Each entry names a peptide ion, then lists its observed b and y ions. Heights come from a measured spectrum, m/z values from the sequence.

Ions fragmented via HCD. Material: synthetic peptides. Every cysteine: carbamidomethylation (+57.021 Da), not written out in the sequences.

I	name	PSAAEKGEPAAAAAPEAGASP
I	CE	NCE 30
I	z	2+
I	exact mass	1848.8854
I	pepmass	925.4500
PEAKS
- 116.071 Th, 11 <y1>
- 185.092 Th, 7 <b2>
- 203.103 Th, 22 <y2>
- 256.129 Th, 6 <b3>
- 327.166 Th, 6 <b4>
- 331.161 Th, 2 <y4>
- 402.198 Th, 4 <y5>
- 456.209 Th, 10 <b5>
- 505.251 Th, 3 <b11++>
- 540.770 Th, 11 <b12++>
- 576.288 Th, 28 <b13++>
- 611.807 Th, 23 <b14++>
- 628.294 Th, 45 <y7>
- 641.325 Th, 6 <b7>
- 699.331 Th, 11 <y8>
- 724.854 Th, 11 <b16++>
- 760.373 Th, 9 <b17++>
- 770.368 Th, 39 <y9>
- 788.884 Th, 14 <b18++>
- 824.402 Th, 12 <b19++>
- 841.405 Th, 5 <y10>
- 867.421 Th, 3 <b9>
- 867.918 Th, 12 <b20++>
- 912.442 Th, 4 <y11>
- 938.458 Th, 11 <b10>
- 983.479 Th, 2 <y12>
- 1009.495 Th, 16 <b11>
- 1080.532 Th, 20 <y13>
- 1151.569 Th, 30 <b13>
- 1222.606 Th, 100 <b14>
- 1448.702 Th, 7 <b16>
- 1576.760 Th, 2 <b18>

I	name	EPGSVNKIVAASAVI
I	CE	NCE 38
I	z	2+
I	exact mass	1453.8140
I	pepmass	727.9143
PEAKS
- 132.102 Th, 52 <y1>
- 227.103 Th, 6 <b2>
- 231.170 Th, 100 <y2>
- 470.225 Th, 8 <b5>
- 584.267 Th, 15 <b6>
- 712.362 Th, 15 <b7>
- 825.446 Th, 35 <b8>
- 924.515 Th, 21 <b9>
- 995.552 Th, 10 <b10>
- 1066.589 Th, 8 <b11>
- 1153.621 Th, 6 <b12>
- 1224.658 Th, 10 <b13>

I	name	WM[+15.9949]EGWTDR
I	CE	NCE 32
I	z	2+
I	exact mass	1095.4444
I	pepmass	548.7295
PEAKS
- 175.119 Th, 25 <y1>
- 290.146 Th, 8 <y2>
- 334.122 Th, 12 <b2>
- 391.194 Th, 33 <y3>
- 455.690 Th, 3 <y7++>
- 463.165 Th, 3 <b3>
- 520.186 Th, 1 <b4>
- 577.273 Th, 13 <y4>
- 634.294 Th, 52 <y5>
- 763.337 Th, 100 <y6>
- 910.372 Th, 36 <y7>

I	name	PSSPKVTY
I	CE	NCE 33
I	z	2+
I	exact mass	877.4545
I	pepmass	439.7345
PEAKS
- 182.081 Th, 100 <y1>
- 185.092 Th, 57 <b2>
- 249.140 Th, 3 <b5++>
- 272.124 Th, 17 <b3>
- 283.129 Th, 71 <y2>
- 298.674 Th, 6 <b6++>
- 304.176 Th, 3 <y5++>
- 349.198 Th, 11 <b7++>
- 369.177 Th, 4 <b4>
- 382.197 Th, 6 <y3>
- 497.272 Th, 21 <b5>
- 510.292 Th, 15 <y4>
- 596.340 Th, 12 <b6>
- 607.345 Th, 69 <y5>
- 694.377 Th, 29 <y6>
- 697.388 Th, 8 <b7>
- 781.409 Th, 44 <y7>

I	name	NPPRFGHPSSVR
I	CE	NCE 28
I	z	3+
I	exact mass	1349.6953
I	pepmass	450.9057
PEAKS
- 175.119 Th, 6 <y1>
- 212.103 Th, 4 <b2>
- 273.156 Th, 100 <y5++>
- 341.685 Th, 2 <y6++>
- 361.219 Th, 9 <y3>
- 403.706 Th, 23 <b7++>
- 448.251 Th, 32 <y4>
- 495.749 Th, 1 <b9++>
- 521.781 Th, 3 <y9++>
- 545.304 Th, 86 <y5>
- 570.307 Th, 86 <y10++>
- 618.833 Th, 22 <y11++>
- 669.347 Th, 8 <b6>
- 806.406 Th, 36 <b7>

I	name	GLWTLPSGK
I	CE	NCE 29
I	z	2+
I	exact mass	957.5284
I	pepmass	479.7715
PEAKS
- 147.113 Th, 3 <y1>
- 171.113 Th, 22 <b2>
- 204.134 Th, 7 <y2>
- 291.166 Th, 8 <y3>
- 357.192 Th, 7 <b3>
- 388.219 Th, 100 <y4>
- 394.719 Th, 30 <y7++>
- 458.240 Th, 5 <b4>
- 501.303 Th, 43 <y5>
- 602.351 Th, 84 <y6>
- 788.430 Th, 72 <y7>

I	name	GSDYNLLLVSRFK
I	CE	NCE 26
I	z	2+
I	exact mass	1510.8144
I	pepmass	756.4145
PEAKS
- 145.061 Th, 2 <b2>
- 147.113 Th, 8 <y1>
- 260.088 Th, 13 <b3>
- 294.181 Th, 11 <y2>
- 423.151 Th, 7 <b4>
- 450.282 Th, 11 <y3>
- 488.321 Th, 3 <y8++>
- 537.194 Th, 10 <b5>
- 537.314 Th, 56 <y4>
- 545.343 Th, 13 <y9++>
- 609.828 Th, 3 <b11++>
- 626.874 Th, 47 <y10++>
- 636.383 Th, 62 <y5>
- 650.278 Th, 25 <b6>
- 684.388 Th, 16 <y11++>
- 727.904 Th, 7 <y12++>
- 749.467 Th, 100 <y6>
- 763.362 Th, 19 <b7>
- 862.551 Th, 77 <y7>
- 876.446 Th, 10 <b8>
- 1089.678 Th, 22 <y9>
- 1218.648 Th, 6 <b11>
- 1252.741 Th, 2 <y10>
- 1365.716 Th, 5 <b12>

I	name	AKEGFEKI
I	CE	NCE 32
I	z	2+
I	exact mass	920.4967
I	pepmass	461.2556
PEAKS
- 132.102 Th, 29 <y1>
- 200.139 Th, 48 <b2>
- 260.197 Th, 69 <y2>
- 329.182 Th, 24 <b3>
- 386.203 Th, 2 <b4>
- 389.239 Th, 14 <y3>
- 395.708 Th, 4 <b7++>
- 425.737 Th, 34 <y7++>
- 533.272 Th, 9 <b5>
- 536.308 Th, 7 <y4>
- 593.329 Th, 36 <y5>
- 662.314 Th, 23 <b6>
- 722.372 Th, 100 <y6>
- 790.409 Th, 18 <b7>
- 850.467 Th, 9 <y7>